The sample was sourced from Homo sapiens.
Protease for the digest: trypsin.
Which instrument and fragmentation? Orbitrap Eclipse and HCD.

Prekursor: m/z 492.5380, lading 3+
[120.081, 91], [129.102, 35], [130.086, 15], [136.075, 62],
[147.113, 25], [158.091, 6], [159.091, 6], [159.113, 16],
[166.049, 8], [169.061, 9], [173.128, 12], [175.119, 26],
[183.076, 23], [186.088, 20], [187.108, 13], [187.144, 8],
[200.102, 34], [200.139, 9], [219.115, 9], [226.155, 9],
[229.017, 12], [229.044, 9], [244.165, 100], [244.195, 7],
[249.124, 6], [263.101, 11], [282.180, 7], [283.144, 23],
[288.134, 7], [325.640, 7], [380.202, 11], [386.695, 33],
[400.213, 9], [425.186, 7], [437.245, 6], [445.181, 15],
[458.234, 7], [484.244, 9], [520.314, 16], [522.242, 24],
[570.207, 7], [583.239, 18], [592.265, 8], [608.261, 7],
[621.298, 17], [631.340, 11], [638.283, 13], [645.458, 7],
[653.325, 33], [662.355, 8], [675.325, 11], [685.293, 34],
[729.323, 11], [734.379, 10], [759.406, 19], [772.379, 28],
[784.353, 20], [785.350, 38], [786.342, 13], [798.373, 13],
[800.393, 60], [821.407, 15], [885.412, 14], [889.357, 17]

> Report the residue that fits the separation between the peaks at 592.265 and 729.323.
The distance between the peaks is 137.058, which fits the residue mass of histidine (H), 137.059.

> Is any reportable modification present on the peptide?
Yes, carbamidomethylation on C5.

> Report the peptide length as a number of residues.
Number of residues: 11.

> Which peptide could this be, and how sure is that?
FYFEC[Carbamidomethyl]HNSTDR 98%

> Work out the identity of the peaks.
* 120.081 = imm(F)
* 136.075 = imm(Y)
* 175.119 = y1
* 283.144 = a2
* 583.239 = y9 2+
* 889.357 = y7
* 445.181 = y7 2+
* 729.323 = y6
* 592.265 = y5
* 158.091 = y1-NH3

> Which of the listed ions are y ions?
y1, y5, y6, y7 and y9.

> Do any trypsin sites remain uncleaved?
No, none.